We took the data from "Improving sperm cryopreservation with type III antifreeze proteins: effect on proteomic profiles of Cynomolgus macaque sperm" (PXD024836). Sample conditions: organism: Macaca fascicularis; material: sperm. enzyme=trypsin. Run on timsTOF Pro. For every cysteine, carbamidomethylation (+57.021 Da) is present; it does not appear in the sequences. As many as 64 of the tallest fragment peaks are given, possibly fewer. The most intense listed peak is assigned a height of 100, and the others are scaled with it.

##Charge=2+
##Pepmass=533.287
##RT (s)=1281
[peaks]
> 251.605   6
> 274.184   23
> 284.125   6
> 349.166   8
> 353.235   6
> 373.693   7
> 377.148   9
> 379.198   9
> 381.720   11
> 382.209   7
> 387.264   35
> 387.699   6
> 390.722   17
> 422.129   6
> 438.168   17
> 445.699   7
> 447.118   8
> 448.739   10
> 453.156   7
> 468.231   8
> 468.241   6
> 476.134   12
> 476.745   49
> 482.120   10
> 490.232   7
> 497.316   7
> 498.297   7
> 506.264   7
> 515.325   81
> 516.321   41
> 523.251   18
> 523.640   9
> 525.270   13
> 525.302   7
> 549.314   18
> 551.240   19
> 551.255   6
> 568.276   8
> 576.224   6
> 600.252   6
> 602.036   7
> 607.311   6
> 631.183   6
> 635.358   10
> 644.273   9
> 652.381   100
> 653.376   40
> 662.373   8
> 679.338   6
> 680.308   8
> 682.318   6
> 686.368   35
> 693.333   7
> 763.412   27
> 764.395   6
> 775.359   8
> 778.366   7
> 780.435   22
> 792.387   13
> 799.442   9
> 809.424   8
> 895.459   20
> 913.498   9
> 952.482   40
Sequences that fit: {"LGDQHQLVR": "99%"}
Calculated mass: 1064.5727 Da | Cleavages seen: 7 of 8 | Neutral mass: 1064.559 Da | Order not fixed by the main ion series: V8-R9
Peaks accounted for:
m/z 274.18: y2 +VR
m/z 387.26: y3 +L
m/z 515.33: y4 +Q
m/z 652.38: y5 +H
m/z 780.44: y6 +Q
m/z 390.72: y6 2+
m/z 895.46: y7 +D
m/z 952.48: y8 +G
m/z 476.75: y8 2+
m/z 551.26: b5
m/z 792.39: b7 +QL
m/z 497.32: y4-H2O
m/z 498.30: y4-NH3
m/z 635.36: y5-NH3
m/z 763.41: y6-NH3
m/z 382.21: y6-NH3 2+
m/z 468.23: y8-NH3 2+
m/z 775.36: b7-NH3
m/z 387.70: b7-H2O 2+
m/z 523.25: a5
m/z 764.40: a7
m/z 438.17: internal GDQH